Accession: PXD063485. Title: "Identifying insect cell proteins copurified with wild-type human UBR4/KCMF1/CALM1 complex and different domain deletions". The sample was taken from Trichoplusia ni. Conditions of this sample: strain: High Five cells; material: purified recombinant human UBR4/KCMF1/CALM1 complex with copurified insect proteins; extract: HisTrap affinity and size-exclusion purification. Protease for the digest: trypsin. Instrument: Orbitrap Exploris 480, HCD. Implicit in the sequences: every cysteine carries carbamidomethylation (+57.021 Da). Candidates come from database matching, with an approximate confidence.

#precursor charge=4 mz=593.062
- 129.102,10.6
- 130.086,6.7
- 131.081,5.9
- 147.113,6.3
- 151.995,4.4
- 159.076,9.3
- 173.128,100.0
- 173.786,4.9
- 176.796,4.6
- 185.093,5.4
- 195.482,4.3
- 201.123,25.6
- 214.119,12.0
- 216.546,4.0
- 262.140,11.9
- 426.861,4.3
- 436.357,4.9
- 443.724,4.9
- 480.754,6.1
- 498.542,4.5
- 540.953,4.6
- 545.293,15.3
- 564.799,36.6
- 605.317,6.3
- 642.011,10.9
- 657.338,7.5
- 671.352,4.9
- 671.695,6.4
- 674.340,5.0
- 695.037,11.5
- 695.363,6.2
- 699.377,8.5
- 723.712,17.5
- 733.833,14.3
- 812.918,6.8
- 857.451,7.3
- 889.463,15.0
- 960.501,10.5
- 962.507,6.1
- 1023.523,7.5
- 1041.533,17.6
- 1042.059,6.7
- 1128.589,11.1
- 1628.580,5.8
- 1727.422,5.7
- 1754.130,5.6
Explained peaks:
129.102 y1-H2O+
130.086 y1-NH3+
131.081 internal SA-CO
147.113 y1+
159.076 internal SA
173.128 a2+
185.093 internal SP
201.123 b2+
262.140 y2+
480.754 y9++
545.293 y5+
564.799 y11++
642.011 y19+++
674.340 y6+
723.712 y22+++
857.451 b9+
889.463 y8+
960.501 y9+
962.507 y19++
1128.589 y11+
Candidate: SLSASPGRTLSPSPAASKEPSVDK, probability 0.90
PTMs: none
Elemental formula: C100H169N29O37
Theoretical neutral mass: 2368.2234 Da
Intensity explained: 64%
Backbone bonds with an ion: 10 of 23
From protein: Uncharacterized abhydrolase domain-containing protein DDB_G0269086-like (LOC113499605, A0A7E5W617)
Position in protein: 371-394
Species: Trichoplusia ni